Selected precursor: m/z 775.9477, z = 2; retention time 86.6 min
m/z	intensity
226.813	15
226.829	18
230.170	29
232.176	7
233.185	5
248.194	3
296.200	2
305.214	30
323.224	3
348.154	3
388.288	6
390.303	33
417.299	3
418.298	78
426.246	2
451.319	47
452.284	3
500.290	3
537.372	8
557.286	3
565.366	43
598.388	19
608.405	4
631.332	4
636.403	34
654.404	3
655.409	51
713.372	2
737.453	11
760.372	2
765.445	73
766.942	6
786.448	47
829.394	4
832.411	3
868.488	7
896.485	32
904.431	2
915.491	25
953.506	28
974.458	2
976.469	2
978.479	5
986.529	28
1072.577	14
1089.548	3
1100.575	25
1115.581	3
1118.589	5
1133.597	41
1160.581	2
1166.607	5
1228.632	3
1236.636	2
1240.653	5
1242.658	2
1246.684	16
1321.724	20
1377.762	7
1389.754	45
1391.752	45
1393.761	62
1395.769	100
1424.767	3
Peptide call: [TMTpro]-LFAEMGFK[TMTpro]
Certainty: 99%
Runners-up: none found
Mods: a TMTpro tag on the N-terminus and a TMTpro tag on K8
Chemical formula: C61[13C]14H117N11[15N]4O17S
Error: -1.0 ppm
Share of listed intensity explained: 60%
Bonds covered: 7 of 7
Observed mass: 1549.881 Da
Peak labels:
305.214 → intact tag
348.154 → int FAE
390.303 → a_1
418.298 → b_1
451.319 → y_1
537.372 → a_2
565.366 → b_2
598.388 → y_2
608.405 → a_3
636.403 → b_3
655.409 → y_3
737.453 → a_4
765.445 → b_4
766.942 → p-H2O(2+)
786.448 → y_4
868.488 → a_5
896.485 → b_5
915.491 → y_5
953.506 → b_6
986.529 → y_6
1072.577 → a_7
1100.575 → b_7
1115.581 → y_7-H2O
1133.597 → y_7

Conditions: The protease used was trypsin. Measured on Orbitrap Fusion Lumos.